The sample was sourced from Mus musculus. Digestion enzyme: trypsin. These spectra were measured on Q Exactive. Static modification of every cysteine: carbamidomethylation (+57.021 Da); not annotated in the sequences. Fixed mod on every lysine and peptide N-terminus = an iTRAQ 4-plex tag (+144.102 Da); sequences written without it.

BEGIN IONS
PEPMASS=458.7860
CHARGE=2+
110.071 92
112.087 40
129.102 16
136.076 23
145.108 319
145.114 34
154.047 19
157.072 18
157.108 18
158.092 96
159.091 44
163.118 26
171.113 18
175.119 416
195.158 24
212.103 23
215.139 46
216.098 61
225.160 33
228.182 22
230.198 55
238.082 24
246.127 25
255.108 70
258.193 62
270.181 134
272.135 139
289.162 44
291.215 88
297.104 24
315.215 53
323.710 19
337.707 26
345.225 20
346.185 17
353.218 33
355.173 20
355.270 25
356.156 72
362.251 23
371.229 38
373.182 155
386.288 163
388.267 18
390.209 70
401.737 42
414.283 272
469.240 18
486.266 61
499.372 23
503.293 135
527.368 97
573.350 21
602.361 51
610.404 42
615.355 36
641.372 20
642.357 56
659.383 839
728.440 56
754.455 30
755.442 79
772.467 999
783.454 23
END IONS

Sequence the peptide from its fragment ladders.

The precursor at m/z 458.7860 with charge 2+ has a neutral mass of 915.557 Da.

In the y series, reading runs from the C-terminus and begins at water plus a proton (19.018):
y1 175.119: +156.101 = R
y2 289.162: +114.043 = N
y3 390.209: +101.047 = T
y4 503.293: +113.084 = L/I
y5 602.361: +99.068 = V
y6 659.383: +57.022 = G
Difference between MH+ and the last y ion: 257.18 = L/I with the terminal +144.10

b ladder (N-terminus first), start = proton (1.007):
b1 258.193: +257.186 = L/I with the terminal +144.10
b2 315.215: +57.022 = G
b3 414.283: +99.068 = V
b4 527.368: +113.085 = L/I
Subtracting water and the last b ion from MH+: 371.19 = unidentified residues

The matched peptide is IGVITNR, calculated mass 915.562 Da. The ladders do not distinguish L from I.

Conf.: high
Labelled peaks: 175.119 (y1), 289.162 (y2), 390.209 (y3), 503.293 (y4), 602.361 (y5), 659.383 (y6), 258.193 (b1), 315.215 (b2), 414.283 (b3), 527.368 (b4), 157.108 (y1-H2O), 158.092 (y1-NH3), 272.135 (y2-NH3), 373.182 (y3-NH3), 486.266 (y4-NH3), 641.372 (y6-H2O), 642.357 (y6-NH3), 610.404 (b5-H2O), 230.198 (a1), 386.288 (a3), 499.372 (a4), 215.139 (internal-IT), 216.098 (internal-TN), 270.181 (internal-GVI), 371.229 (internal-GVIT), 112.087 (Imm-R-NH3), 145.108 (whole tag)